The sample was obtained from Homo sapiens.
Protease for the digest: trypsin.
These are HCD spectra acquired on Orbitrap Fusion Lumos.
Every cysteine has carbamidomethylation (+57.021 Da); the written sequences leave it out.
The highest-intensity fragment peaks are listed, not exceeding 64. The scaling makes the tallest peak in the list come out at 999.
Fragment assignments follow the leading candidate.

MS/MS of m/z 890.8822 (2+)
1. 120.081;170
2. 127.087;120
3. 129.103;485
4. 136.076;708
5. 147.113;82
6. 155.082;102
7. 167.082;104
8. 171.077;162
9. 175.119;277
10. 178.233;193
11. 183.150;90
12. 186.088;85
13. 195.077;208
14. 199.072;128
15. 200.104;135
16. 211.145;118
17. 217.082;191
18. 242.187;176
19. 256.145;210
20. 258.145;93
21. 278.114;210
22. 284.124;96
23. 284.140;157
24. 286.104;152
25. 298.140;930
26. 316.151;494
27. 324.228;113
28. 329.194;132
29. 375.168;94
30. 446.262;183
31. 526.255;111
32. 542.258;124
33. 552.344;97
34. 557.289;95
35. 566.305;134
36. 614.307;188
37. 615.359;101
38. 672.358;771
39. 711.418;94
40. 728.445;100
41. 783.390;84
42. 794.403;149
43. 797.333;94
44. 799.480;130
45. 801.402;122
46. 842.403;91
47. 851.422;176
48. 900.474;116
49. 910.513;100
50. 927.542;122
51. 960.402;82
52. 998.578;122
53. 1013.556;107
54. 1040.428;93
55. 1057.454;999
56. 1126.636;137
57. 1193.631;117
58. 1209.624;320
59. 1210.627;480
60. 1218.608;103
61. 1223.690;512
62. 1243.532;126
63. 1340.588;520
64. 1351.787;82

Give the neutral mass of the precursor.
First m/z − 1.00728, then × 2: 1779.750 Da.

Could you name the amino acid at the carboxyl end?
The residue is arginine (R).

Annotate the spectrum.
m/z 175.119: y1 +R
m/z 797.333: y6
m/z 960.402: y7 +Y
m/z 1057.454: y8 +P
m/z 1243.532: y9 +W
m/z 1340.588: y10 +P
m/z 278.114: b3 +GGY
m/z 1040.428: y8-NH3
m/z 375.168: internal PYN
m/z 136.076: imm. Y

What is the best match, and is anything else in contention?
1) GGYYPWPYNYQGCR	99%